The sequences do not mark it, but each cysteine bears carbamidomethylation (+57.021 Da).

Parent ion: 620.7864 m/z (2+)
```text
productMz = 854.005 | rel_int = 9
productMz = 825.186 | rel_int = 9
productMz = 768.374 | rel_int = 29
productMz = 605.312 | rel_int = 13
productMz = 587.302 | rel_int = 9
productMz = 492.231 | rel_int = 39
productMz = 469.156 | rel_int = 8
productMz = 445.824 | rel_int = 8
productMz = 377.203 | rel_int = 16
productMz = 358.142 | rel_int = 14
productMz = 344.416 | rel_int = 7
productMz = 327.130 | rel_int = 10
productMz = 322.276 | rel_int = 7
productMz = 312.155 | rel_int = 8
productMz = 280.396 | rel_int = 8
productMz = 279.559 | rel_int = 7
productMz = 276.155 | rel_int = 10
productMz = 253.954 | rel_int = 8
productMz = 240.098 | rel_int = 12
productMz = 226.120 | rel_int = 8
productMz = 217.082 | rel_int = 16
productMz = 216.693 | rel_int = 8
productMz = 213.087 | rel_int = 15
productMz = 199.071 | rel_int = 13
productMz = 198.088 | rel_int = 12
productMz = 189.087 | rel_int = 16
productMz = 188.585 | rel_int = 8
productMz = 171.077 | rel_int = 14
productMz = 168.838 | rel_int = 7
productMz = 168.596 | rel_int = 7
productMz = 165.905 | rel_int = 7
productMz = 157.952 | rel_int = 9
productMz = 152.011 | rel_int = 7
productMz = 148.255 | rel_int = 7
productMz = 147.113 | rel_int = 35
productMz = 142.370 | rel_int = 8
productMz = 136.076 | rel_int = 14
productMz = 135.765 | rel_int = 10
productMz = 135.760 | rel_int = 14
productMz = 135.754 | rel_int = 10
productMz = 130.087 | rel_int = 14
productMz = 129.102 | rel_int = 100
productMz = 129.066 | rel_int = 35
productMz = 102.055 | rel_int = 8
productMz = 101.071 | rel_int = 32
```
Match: GASEQYIDTEK
Probability: 0.99
Precursor error: -3.0 ppm
Matched intensity: 63%
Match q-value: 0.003
Residues whose order the peaks leave open: G1-A2, S3-Q5
Peak annotations: a2 101.071, imm E 102.055, b2 129.066, y1-H2O 129.102, y1-NH3 130.087, imm Y 136.076, y1 147.113, internal-SE-CO 189.087, b3-H2O 198.088, internal-SE-H2O 199.071, internal-SE 217.082, y2 276.155, b4-H2O 327.130, y3 377.203, y4 492.231, y5-H2O 587.302, y5 605.312, y6 768.374

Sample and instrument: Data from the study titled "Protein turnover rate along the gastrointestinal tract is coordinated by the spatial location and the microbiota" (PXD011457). This sample is of Mus musculus origin. Recorded for this sample: fraction: SAX fraction pH 3. The digestion used trypsin. Frag. method: HCD.